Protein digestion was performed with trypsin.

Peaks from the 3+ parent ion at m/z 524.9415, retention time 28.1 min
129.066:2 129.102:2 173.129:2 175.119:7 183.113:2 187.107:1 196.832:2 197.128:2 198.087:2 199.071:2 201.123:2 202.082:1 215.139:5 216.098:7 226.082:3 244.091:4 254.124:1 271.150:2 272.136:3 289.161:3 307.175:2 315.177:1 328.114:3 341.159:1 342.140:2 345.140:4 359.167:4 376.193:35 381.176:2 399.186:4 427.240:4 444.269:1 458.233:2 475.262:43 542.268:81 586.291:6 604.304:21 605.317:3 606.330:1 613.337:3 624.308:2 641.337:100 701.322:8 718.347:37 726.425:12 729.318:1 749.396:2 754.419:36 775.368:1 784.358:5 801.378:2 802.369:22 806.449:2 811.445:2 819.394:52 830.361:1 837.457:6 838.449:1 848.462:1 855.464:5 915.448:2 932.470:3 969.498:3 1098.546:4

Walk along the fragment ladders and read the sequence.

For precursor m/z 524.9415 and charge 3+: neutral mass 1571.803 Da.

Series: y; read from: C-terminus; start: water plus a proton (19.018):
y1 175.119: +156.101 = R
y2 289.161: +114.042 = N
y3 376.193: +87.032 = S
y4 475.262: +99.069 = V
y5 604.304: +129.042 = E
y6 718.347: +114.043 = N
y7 819.394: +101.047 = T
y8 932.470: +113.076 = L/I
Spacing between the final y ion and MH+: 640.34 = a gap, left open

b-ion series, N-terminus onward, starting at 1.007 (a proton):
b2 271.150: +270.143 = a gap (could be N + R, in either order)
b ion 427.240: +156.090 = a gap (could be R, or G + V, in either order)
b ion 542.268: +115.028 = D
b ion 641.337: +99.069 = V
b ion 754.419: +113.082 = L/I
b ion 855.464: +101.045 = T
b ion 1098.546: +243.082 = a gap (could be D + Q, or E + N, or G + W, in either order)

Combined: [270.143][156.090]DVLTNEVSNR. These steps give only the mass of each gap. Leu and Ile weigh the same, so both are written L.

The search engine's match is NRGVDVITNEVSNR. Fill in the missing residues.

The gap of 270.143 is NR, calculated 270.144.
The gap of 156.090 is GV, calculated 156.090.
Calculated mass 1571.802 Da; observed 1571.803 Da.

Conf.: almost certain
Explained peaks:
175.119 → y1
187.107 → internal-VS
197.128 → internal-IT-H2O
198.087 → internal-TN-H2O
202.082 → internal-SN
215.139 → internal-IT
216.098 → internal-TN
226.082 → internal-NE-H2O
244.091 → internal-NE
254.124 → b2-NH3
271.150 → b2
272.136 → y2-NH3
289.161 → y2
345.140 → internal-TNE
359.167 → y3-NH3
376.193 → y3
427.240 → b4
458.233 → y4-NH3
475.262 → y4
542.268 → b5
586.291 → y5-H2O
604.304 → y5
613.337 → a6
624.308 → b6-NH3
641.337 → b6
701.322 → y6-NH3
718.347 → y6
726.425 → a7
754.419 → b7
801.378 → y7-H2O
802.369 → y7-NH3
819.394 → y7
837.457 → b8-H2O
855.464 → b8
915.448 → y8-NH3
932.470 → y8
1098.546 → b10